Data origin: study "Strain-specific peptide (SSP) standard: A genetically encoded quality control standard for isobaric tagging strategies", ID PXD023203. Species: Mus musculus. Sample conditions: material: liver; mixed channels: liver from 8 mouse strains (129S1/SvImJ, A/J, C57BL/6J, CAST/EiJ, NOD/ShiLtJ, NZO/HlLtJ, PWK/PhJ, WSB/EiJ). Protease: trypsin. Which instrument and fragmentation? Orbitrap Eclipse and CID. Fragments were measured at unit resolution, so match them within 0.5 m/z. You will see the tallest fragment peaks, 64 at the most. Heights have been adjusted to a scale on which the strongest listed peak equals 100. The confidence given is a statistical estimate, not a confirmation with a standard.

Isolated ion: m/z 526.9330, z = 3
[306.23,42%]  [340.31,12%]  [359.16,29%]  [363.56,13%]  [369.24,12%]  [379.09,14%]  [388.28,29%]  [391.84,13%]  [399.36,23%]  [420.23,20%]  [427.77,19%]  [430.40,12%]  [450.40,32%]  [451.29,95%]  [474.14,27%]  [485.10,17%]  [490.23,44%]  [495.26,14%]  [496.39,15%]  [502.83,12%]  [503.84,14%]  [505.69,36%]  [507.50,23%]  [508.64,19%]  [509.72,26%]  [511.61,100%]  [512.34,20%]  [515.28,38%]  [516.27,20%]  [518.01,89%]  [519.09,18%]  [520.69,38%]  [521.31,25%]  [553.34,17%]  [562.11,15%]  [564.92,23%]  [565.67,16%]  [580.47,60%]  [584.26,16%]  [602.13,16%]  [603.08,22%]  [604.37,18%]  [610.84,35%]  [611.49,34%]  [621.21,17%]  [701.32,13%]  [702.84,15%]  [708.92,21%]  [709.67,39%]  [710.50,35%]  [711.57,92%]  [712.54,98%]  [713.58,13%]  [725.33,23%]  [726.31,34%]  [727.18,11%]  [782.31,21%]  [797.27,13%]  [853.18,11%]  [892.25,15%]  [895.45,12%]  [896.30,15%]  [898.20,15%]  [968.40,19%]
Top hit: [+304.2071]-GAT[+27.9949]YGADHDLAR
Estimated confidence: 85%
Other possibilities: other 15%
PTMs: a TMTpro tag on the N-terminus and formylation on T3; Precursor mass error: +0.8 ppm; Matched intensity: 20%; Cleavages seen: 8 of 11; From protein: All-trans-retinol 13,14-reductase (Retsat, Q64FW2); Observed mass: 1577.777 Da
Labelled peaks: 359.16 (y3); 474.14 (y4); 306.23 (y5^2+); 726.31 (y6); 797.27 (y7); 399.36 (y7^2+); 427.77 (y8^2+); 509.72 (y9^2+); 725.33 (b4); 782.31 (b5); 968.40 (b7); 553.34 (b8^2+); 610.84 (b9^2+); 702.84 (b11^2+); 727.18 (y6 isotope)